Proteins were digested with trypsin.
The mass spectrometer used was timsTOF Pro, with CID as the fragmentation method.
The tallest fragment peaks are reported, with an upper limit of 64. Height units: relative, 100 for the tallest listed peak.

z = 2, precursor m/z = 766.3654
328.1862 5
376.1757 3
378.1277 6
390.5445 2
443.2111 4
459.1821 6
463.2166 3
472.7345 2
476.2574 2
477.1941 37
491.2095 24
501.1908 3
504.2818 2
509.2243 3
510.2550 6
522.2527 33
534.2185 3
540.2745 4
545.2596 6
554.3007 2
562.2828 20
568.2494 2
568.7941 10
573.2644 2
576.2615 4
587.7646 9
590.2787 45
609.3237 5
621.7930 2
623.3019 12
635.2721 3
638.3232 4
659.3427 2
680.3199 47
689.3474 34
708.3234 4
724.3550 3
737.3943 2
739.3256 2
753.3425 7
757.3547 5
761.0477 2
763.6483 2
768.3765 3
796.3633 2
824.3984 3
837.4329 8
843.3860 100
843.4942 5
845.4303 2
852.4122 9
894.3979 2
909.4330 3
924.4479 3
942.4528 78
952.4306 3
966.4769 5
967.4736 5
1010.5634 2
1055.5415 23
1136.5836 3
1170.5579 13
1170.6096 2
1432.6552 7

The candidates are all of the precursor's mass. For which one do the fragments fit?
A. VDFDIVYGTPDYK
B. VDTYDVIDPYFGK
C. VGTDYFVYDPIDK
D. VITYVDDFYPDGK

Answer A: VDFDIVYGTPDYK. Matched fragment ions of the b and y series: 13 for A, 1 for B, 1 for C and 1 for D.

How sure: 99%
Peak assignments:
  843.3860 y7+
  942.4528 y8+
  680.3199 y6+
  590.2787 b5+
  477.1941 b4+
  689.3474 b6+
  522.2527 y4+
  491.2095 DFDI internal
  1055.5415 y9+
  562.2828 a5+
  1170.5579 y10+
  623.3019 y5+
  852.4122 b7+
  1432.6552 y12+
  459.1821 b4-H2O+
  378.1277 DFD internal
  757.3547 prec-H2O++
  328.1862 DIV internal
  708.3234 y12-NH3++
  924.4479 y8-H2O+
  909.4330 b8+
  463.2166 y8-NH3++